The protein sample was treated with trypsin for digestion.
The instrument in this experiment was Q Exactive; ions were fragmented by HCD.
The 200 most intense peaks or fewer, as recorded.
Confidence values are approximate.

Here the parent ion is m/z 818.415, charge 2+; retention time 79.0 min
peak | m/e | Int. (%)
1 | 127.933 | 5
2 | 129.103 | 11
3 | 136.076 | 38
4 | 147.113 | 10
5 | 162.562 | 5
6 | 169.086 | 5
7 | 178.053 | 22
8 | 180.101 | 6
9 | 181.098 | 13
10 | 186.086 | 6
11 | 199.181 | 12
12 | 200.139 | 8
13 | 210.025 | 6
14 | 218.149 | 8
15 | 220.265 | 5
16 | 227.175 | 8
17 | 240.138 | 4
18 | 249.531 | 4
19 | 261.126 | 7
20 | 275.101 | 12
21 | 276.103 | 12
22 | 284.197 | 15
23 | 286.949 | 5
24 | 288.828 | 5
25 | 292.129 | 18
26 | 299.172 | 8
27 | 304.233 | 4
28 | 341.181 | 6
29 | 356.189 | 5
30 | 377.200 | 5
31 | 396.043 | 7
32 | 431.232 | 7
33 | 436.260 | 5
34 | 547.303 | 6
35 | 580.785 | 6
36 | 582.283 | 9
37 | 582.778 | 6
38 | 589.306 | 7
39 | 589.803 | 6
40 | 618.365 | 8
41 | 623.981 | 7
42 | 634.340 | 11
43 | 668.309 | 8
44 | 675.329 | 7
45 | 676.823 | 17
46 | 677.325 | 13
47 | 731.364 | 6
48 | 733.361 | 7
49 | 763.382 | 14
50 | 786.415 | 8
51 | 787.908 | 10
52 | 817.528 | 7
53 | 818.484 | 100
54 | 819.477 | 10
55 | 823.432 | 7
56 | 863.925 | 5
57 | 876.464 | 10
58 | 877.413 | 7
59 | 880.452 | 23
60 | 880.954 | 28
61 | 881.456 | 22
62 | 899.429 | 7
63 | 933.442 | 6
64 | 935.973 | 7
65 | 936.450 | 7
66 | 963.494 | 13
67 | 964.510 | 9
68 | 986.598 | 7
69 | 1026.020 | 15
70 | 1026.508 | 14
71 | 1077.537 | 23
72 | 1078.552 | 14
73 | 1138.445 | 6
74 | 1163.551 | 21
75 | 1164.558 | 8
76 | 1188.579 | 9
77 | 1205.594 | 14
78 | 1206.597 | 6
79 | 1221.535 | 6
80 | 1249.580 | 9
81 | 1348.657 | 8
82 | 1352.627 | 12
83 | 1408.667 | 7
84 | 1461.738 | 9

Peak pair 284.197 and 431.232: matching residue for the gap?
Gap: 147.035 | Match: methionine (M) with oxidation | Residue mass: 147.035

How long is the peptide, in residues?
15 residues in total.

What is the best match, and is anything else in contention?
* GLIM[Oxidation]QNSLESSEIAK (near certain)

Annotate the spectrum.
129.103 (y(1)-H2O), 147.113 (y(1)), 200.139 (y(2)-H2O), 218.149 (y(2)), 284.197 (b(3)), 431.232 (b(4)), 547.303 (y(5)), 634.340 (y(6)), 668.309 (y(12)-NH3^2), 676.823 (y(12)^2), 677.325 (y(12)^2 M+1), 733.361 (y(13)^2), 763.382 (y(7)), 786.415 (prec-CH4SO^2), 876.464 (y(8)), 963.494 (y(9)), 1077.537 (y(10)), 1188.579 (y(11)-NH3), 1205.594 (y(11)), 1206.597 (y(11) M+1), 1352.627 (y(12))